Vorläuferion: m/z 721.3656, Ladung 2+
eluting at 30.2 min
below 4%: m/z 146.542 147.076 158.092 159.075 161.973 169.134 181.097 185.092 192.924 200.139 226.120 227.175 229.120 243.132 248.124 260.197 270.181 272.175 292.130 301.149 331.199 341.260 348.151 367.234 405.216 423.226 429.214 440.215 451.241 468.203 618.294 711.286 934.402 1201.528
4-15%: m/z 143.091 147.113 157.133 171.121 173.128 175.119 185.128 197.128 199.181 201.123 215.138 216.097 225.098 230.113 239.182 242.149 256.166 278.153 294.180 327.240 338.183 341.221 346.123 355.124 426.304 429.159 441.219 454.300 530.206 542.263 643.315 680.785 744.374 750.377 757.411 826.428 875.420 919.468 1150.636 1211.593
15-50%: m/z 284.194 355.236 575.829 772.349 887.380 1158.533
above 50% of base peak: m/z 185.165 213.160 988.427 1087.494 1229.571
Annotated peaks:
147.113	y1 +K
278.153	y2 +M
441.219	y3 +Y
542.263	y4 +T
643.315	y5 +T
772.349	y6 +E
887.380	y7 +D
988.427	y8 +T
1087.494	y9 +V
1158.533	y10 +A
1229.571	y11 +A
213.160	b2 +VL
284.194	b3 +A
355.236	b4 +A
454.300	b5 +V
185.165	a2
327.240	a4
426.304	a5
157.133	int. LA-CO
173.128	int. VT-CO
185.128	int. LA
201.123	int. VT
242.149	int. AAV
256.166	int. LAA
346.123	int. TDE
Rank 1: VLAAVTDETTYMK [confident]
Molecular formula: C63H104N14O22S | Monoisotopic mass: 1440.7170 Da | Intensity explained: 71% | Bond coverage: 11 of 12 | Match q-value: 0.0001 | Neutral mass: 1440.717 Da | Stretches of unproven order: V1-L2

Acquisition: The sample originates from Arabidopsis thaliana. PSB-D Arabidopsis cell suspension cultures expressing AtEH1-linker-TurboID; biotinylated proteins streptavidin-enriched and digested; LC-MS/MS on Q Exactive; Mascot search; enrichment scored against unrelated-bait TurboID datasets. Digested with trypsin. Data acquired on Q Exactive.